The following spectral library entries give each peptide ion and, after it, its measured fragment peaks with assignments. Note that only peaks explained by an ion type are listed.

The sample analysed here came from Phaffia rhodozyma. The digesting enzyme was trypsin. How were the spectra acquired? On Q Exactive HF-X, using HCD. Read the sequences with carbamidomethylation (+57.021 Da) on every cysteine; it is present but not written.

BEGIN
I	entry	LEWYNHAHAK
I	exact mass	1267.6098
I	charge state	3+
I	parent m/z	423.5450
* (215.139, 10000) a2
* (129.102, 8494) y1-18
* (130.086, 6877) y1-17
* (159.092, 6362) immonium W
* (147.113, 6176) y1
* (218.150, 3714) y2
* (513.749, 3291) y8^2
* (136.076, 3198) immonium Y
* (840.412, 2966) y7
* (677.348, 2907) y6
* (110.072, 2798) immonium H
* (243.134, 2696) b2
* (505.235, 2620) y8-17^2
* (569.263, 2177) y9-18^2
* (426.244, 1848) y4
END
Estimated probability: 0.99

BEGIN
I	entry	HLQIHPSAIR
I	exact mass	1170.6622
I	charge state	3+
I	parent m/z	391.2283
* (110.072, 10000) immonium H
* (543.325, 7267) y5
* (272.166, 3161) y5^2
* (446.272, 3158) y4
* (361.199, 2539) b3-18
* (492.293, 2469) b4
* (175.119, 2423) y1
* (251.150, 2405) b2
* (379.208, 2017) b3
* (223.155, 1322) a2
END
Estimated probability: 0.99